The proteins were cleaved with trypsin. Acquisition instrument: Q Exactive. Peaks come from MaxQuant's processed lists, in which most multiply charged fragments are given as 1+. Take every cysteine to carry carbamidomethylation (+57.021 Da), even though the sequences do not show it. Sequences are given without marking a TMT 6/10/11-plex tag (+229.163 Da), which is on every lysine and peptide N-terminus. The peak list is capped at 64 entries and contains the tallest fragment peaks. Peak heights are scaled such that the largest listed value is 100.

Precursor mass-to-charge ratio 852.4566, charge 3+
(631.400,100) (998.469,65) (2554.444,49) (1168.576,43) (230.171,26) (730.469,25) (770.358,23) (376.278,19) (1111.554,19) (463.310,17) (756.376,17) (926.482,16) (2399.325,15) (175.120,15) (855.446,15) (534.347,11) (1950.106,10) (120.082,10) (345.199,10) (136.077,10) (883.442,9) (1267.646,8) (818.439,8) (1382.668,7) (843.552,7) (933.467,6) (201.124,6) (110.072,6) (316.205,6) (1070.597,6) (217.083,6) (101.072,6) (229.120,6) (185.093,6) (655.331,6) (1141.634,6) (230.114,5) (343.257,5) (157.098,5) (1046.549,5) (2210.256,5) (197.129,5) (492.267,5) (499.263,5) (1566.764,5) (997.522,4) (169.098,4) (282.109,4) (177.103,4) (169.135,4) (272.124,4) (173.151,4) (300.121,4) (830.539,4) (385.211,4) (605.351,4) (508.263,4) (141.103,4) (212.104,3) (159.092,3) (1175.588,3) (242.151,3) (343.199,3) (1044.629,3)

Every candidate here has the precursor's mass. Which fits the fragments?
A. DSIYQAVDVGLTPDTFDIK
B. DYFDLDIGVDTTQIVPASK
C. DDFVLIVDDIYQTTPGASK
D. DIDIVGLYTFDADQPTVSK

Answer: B

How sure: secure, 99%
Ions assigned: y1 +K 376.278, y2 +S 463.310, y3 +A 534.347, y4 +P 631.400, y4(2+) 316.205, y5 +V 730.469, y6 +I 843.552, b1 +D 345.199, b2 +Y 508.263, b3 +F 655.331, b4 +D 770.358, b5 +L 883.442, b6 +D 998.469, b7 +I 1111.554, b8 +G 1168.576, b9 +V 1267.646, b10 +D 1382.668, b12-H2O 1566.764, a5 855.446, PA-CO internal 141.103, GV internal 157.098, PA internal 169.098, VP-CO internal 169.135, VP internal 197.129, DL-CO internal 201.124, TQ-H2O internal 212.104, DT internal 217.083, DL internal 229.120, TQ internal 230.114, QI internal 242.151, GVD internal 272.124, TQI internal 343.199, DIGV internal 385.211, imm(Q) 101.072, imm(F) 120.082, imm(Y) 136.077, cleaved tag 230.171